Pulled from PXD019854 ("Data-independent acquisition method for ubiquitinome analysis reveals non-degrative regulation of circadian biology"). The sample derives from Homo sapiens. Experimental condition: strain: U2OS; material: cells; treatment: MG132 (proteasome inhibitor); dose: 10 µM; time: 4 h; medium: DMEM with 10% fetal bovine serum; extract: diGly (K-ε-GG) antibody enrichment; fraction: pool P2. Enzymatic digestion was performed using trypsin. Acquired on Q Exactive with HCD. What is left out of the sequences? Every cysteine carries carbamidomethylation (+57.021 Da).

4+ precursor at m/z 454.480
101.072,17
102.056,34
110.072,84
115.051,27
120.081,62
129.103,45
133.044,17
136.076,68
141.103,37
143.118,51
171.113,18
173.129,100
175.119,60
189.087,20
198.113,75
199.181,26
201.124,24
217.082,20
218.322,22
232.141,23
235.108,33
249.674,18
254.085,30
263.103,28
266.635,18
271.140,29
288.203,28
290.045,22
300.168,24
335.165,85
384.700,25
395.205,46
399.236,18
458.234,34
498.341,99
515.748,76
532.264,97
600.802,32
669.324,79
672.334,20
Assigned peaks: 175.119 y1 | 232.141 y2 | 395.205 y3 | 532.264 y4 | 266.635 y4²⁺ | 669.324 y5 | 335.165 y5²⁺ | 384.700 y6²⁺ | 458.234 y7²⁺ | 515.748 y8²⁺ | 600.802 y10²⁺ | 300.168 b2 | 399.236 b3 | 672.334 b6 | 143.118 int(GI-CO) | 171.113 int(GI) | 189.087 int(SE-CO) | 217.082 int(SE) | 235.108 int(DF-CO) | 263.103 int(DF) | 102.056 imm. E | 110.072 imm. H | 120.081 imm. F | 136.076 imm. Y
Rank 1: GK[GG]VSEGIDFVHHYGR
How sure: 99%
PTMs: a diglycine remnant of ubiquitin on K2 | Elemental formula: C80H119N25O24 | Calculated monoisotopic mass: 1813.8860 Da | Intensity explained: 63% | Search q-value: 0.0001 | Source protein: General transcription and DNA repair factor IIH helicase subunit XPD (ERCC2, P18074) | Location: 602-616 | Observed mass: 1813.891 Da | Residues whose order the peaks leave open: G1-K2, S4-E5